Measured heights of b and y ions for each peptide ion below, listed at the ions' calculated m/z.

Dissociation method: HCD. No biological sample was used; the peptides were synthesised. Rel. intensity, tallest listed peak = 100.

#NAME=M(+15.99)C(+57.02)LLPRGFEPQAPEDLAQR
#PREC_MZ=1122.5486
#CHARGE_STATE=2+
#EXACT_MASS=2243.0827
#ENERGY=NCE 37
175.119(36) = y1
303.178(5) = y2
308.073(13) = b2
374.215(5) = y3
421.157(14) = b3
487.299(100) = y4
602.326(15) = y5
828.421(16) = y7
855.932(12) = y15^2
899.458(10) = y8
912.474(3) = y16^2
969.016(3) = y17^2
1027.517(3) = y9
1049.031(7) = y18^2
1120.528(4) = b9
1124.569(57) = y10
1400.680(3) = y12
1457.702(16) = y13
$$$$

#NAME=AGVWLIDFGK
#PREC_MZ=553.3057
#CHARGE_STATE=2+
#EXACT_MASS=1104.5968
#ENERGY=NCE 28
129.066(4) = b2
147.113(2) = y1
204.134(7) = y2
228.134(24) = b3
351.203(21) = y3
414.214(21) = b4
439.742(20) = y7^2
466.230(26) = y4
489.276(8) = y8^2
527.298(14) = b5
579.314(64) = y5
640.382(2) = b6
692.398(83) = y6
878.477(100) = y7
977.545(4) = y8
1034.567(5) = y9
$$$$

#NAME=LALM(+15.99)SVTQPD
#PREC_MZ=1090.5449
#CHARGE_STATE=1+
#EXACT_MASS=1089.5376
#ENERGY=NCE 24
231.098(2) = y2
359.156(2) = y3
445.248(8) = b4
460.204(2) = y4
532.280(4) = b5
631.348(29) = b6
646.304(3) = y6
732.396(11) = b7
793.340(2) = y7
860.455(100) = b8
906.424(2) = y8
957.507(2) = b9
$$$$

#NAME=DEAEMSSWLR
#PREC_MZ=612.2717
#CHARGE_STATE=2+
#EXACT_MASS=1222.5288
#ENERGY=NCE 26
175.119(11) = y1
245.077(100) = b2
288.203(9) = y2
316.114(44) = b3
390.197(1) = y6^2
445.157(29) = b4
474.282(11) = y3
490.237(2) = y8^2
561.314(26) = y4
576.197(4) = b5
648.346(77) = y5
663.229(1) = b6
779.387(99) = y6
908.429(66) = y7
979.467(81) = y8
$$$$

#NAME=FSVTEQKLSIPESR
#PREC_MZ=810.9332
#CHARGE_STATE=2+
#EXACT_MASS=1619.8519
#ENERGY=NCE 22
262.151(21) = y2
488.246(100) = y4
564.266(5) = b5
593.825(7) = y10^2
601.330(13) = y5
644.349(23) = y11^2
688.362(34) = y6
692.325(12) = b6
693.883(19) = y12^2
737.399(14) = y13^2
820.420(6) = b7
929.541(15) = y8
933.504(29) = b8
1020.536(16) = b9
1057.600(19) = y9
1133.620(38) = b10
1287.690(9) = y11
1359.715(11) = b12
$$$$

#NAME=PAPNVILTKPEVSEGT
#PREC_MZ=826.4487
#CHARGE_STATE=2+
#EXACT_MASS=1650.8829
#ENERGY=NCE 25
120.066(5) = y1
169.097(15) = b2
177.087(4) = y2
306.130(2) = y3
380.193(6) = b4
393.162(8) = y4
479.261(33) = b5
492.230(3) = y5
587.322(4) = y11^2
592.345(23) = b6
705.429(18) = b7
718.325(32) = y7
738.409(12) = b14^2
742.404(100) = y14^2
766.920(15) = b15^2
777.922(7) = y15^2
806.477(7) = b8
846.420(19) = y8
934.572(10) = b9
947.468(26) = y9
1060.552(38) = y10
1173.636(45) = y11
1259.736(7) = b12
1272.705(6) = y12
1386.747(5) = y13
1483.800(11) = y14
$$$$

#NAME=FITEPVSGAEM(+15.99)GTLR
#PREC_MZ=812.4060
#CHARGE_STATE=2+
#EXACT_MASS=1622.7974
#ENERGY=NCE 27
175.119(2) = y1
261.160(28) = b2
288.203(1) = y2
362.207(17) = b3
446.272(2) = y4
469.224(3) = y9^2
491.250(12) = b4
567.285(74) = y11^2
593.308(4) = y5
631.806(4) = y12^2
682.330(4) = y13^2
687.371(2) = b6
722.350(4) = y6
774.403(1) = b7
793.387(4) = y7
850.409(17) = y8
937.441(29) = y9
1036.509(7) = y10
1133.562(100) = y11
1262.604(8) = y12
1363.652(19) = y13
$$$$

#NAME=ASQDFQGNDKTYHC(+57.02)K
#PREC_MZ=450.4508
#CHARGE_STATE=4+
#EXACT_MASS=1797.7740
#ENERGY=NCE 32
147.113(16) = y1
159.076(28) = b2
222.605(3) = y3^2
304.136(3) = y4^2
307.143(53) = y2
354.660(4) = y5^2
374.838(6) = y9^3
402.162(18) = b4
418.708(16) = y6^2
444.202(31) = y3
466.547(3) = y11^3
476.221(13) = y7^2
498.220(3) = b13^3
533.243(12) = y8^2
549.230(8) = b5
561.753(100) = y9^2
607.266(17) = y4
625.783(22) = y10^2
699.317(19) = y11^2
708.313(38) = y5
756.830(31) = y12^2
836.408(11) = y6
951.435(7) = y7
963.380(4) = b9
1065.478(2) = y8
1122.500(7) = y9
$$$$

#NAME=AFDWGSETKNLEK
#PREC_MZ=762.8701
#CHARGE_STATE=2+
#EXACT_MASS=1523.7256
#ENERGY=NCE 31
147.113(38) = y1
219.113(31) = b2
276.155(14) = y2
334.140(54) = b3
389.239(9) = y3
503.282(24) = y4
520.219(7) = b4
596.304(55) = y10^2
631.377(8) = y5
653.817(60) = y11^2
727.352(16) = y12^2
732.425(15) = y6
861.468(14) = y7
948.500(29) = y8
1005.521(100) = y9
1191.600(21) = y10
1306.627(37) = y11
$$$$

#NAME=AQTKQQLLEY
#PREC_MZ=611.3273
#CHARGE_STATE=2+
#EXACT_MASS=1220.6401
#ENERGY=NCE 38
182.081(100) = y1
200.103(59) = b2
279.156(3) = b5^2
301.151(16) = b3
311.124(8) = y2
343.185(12) = b6^2
399.727(5) = b7^2
424.208(4) = y3
429.246(5) = b4
557.304(30) = b5
665.350(3) = y5
685.363(66) = b6
798.447(42) = b7
911.531(5) = b8
1022.552(3) = y8
$$$$

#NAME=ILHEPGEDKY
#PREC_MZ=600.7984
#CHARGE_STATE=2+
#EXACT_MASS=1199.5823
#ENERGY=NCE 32
182.081(19) = y1
227.175(6) = b2
310.176(16) = y2
364.234(53) = b3
425.203(11) = y3
487.714(44) = y8^2
493.277(42) = b4
544.256(11) = y9^2
611.267(6) = y5
647.351(4) = b6
708.320(100) = y6
776.394(12) = b7
837.362(13) = y7
891.421(10) = b8
974.421(26) = y8
1019.516(4) = b9
1087.505(4) = y9
$$$$

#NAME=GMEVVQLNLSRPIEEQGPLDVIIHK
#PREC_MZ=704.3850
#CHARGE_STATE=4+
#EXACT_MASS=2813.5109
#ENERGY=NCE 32
147.113(15) = y1
189.069(99) = b2
242.150(18) = y6^3
284.172(55) = y2
318.112(100) = b3
362.721(1) = y6^2
397.256(30) = y3
417.180(39) = b4
467.790(35) = y8^2
496.300(28) = y9^2
510.340(18) = y4
516.249(11) = b5
560.330(5) = y10^2
609.408(23) = y5
611.007(3) = y16^3
644.307(3) = b6
686.716(3) = y18^3
689.372(3) = y12^2
724.435(35) = y6
757.391(4) = b7
767.097(5) = y20^3
794.441(18) = y14^2
800.120(4) = y21^3
872.491(7) = y15^2
912.470(3) = b16^2
916.007(35) = y16^2
934.572(31) = y8
972.549(26) = y17^2
991.594(46) = y9
1029.571(62) = y18^2
1086.113(65) = y19^2
1150.142(14) = y20^2
1199.676(5) = y21^2
1227.651(3) = b11
1248.695(4) = y11
1377.737(3) = y12
$$$$

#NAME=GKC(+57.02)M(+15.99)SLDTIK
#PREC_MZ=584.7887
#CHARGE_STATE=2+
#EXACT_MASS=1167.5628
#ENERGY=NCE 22
147.113(50) = y1
186.124(100) = b2
361.245(100) = y3
492.230(100) = y8^2
808.333(50) = b7
983.454(100) = y8
$$$$